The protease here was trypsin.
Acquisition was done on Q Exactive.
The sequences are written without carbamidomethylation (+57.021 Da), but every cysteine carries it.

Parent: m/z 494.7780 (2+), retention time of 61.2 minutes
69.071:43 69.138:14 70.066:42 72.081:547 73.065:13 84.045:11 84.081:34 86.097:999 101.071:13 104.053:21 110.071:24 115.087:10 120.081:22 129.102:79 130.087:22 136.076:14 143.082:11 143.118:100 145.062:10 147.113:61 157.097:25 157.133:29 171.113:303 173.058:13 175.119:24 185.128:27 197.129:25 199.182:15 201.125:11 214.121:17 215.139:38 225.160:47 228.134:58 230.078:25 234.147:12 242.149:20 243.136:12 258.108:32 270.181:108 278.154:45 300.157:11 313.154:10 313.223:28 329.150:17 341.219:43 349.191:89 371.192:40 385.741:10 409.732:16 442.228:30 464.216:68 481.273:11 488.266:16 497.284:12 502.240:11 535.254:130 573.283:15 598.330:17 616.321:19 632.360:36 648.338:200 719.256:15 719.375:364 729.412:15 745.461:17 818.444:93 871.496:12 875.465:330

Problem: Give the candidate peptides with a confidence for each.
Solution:
#1 IGVALADAMK	0.99

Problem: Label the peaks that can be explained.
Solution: y1+ (147.113), y2+ (278.154), y3+ (349.191), y4+ (464.216), y5+ (535.254), y6+ (648.338), y7+ (719.375), y8+ (818.444), y9+ (875.465), b2+ (171.113), b3+ (270.181), b4+ (341.219), y1-H2O+ (129.102), y1-NH3+ (130.087), a2+ (143.118), a4+ (313.223), GV internal (157.097), AL-CO internal (157.133), AL internal (185.128), GVA internal (228.134), ADA internal (258.108), LAD internal (300.157), ALAD internal (371.192), immonium V (72.081), immonium K-NH3 (84.081), immonium L/I (86.097), immonium M (104.053)

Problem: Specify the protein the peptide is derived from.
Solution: Amino acid ABC transporter substrate-binding protein (LMG27198_46090, A0A9W6LUJ3, Methylocystis echinoides), residues 11 to 20; number of other genes with the same peptide: 1.

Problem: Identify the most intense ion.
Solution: The peak at m/z 86.097 belongs to immonium L/I, i.e. the immonium ion of leucine or isoleucine.

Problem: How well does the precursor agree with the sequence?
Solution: Calculated m/z 494.7784 implies an error of -0.9 ppm.